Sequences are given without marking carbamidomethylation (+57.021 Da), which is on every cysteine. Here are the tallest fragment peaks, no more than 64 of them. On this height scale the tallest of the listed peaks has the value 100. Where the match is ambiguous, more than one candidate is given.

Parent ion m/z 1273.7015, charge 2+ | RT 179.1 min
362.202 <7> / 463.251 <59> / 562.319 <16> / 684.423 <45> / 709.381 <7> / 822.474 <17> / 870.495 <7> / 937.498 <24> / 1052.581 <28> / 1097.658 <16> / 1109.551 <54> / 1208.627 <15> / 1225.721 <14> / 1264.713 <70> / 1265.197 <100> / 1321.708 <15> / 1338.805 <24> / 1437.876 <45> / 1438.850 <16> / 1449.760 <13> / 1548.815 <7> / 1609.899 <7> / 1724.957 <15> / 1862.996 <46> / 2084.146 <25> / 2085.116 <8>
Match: ILTDKIGEKVQLVGDDLFVTNTK
P(correct): 0.99
PTMs: none | Molecular formula: C114H192N28O37 | Monoisotopic mass: 2545.4003 Da | Intensity explained: 97% | Bond coverage: 14 of 22 | Precursor neutral mass: 2545.388 Da | Residues the ladder does not order: I1-D4, K5-I6, G7-E8, G14-D15, N21-K23
Peak labels: 362.202 -> y3, 463.251 -> y4, 562.319 -> y5, 684.423 -> b6, 709.381 -> y6, 822.474 -> y7, 870.495 -> b8, 937.498 -> y8, 1052.581 -> y19++, 1097.658 -> b10, 1109.551 -> y10, 1208.627 -> y11, 1225.721 -> b11, 1264.713 -> precursor-H2O++, 1265.197 -> precursor-NH3++, 1321.708 -> y12, 1338.805 -> b12, 1437.876 -> b13, 1449.760 -> y13, 1548.815 -> y14, 1609.899 -> b15, 1724.957 -> b16, 1862.996 -> y17, 2084.146 -> b19

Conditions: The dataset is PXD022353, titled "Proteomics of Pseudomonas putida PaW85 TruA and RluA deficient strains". The sample was prepared from Pseudomonas putida KT2440. Conditions of this sample: strain: PaW85 (KT2440 isogenic); material: whole cells; genotype: wild type; medium: M9 glucose + casamino acids; time: mid-log phase. Proteins were subjected to digestion with trypsin. The spectra were recorded on LTQ Orbitrap XL.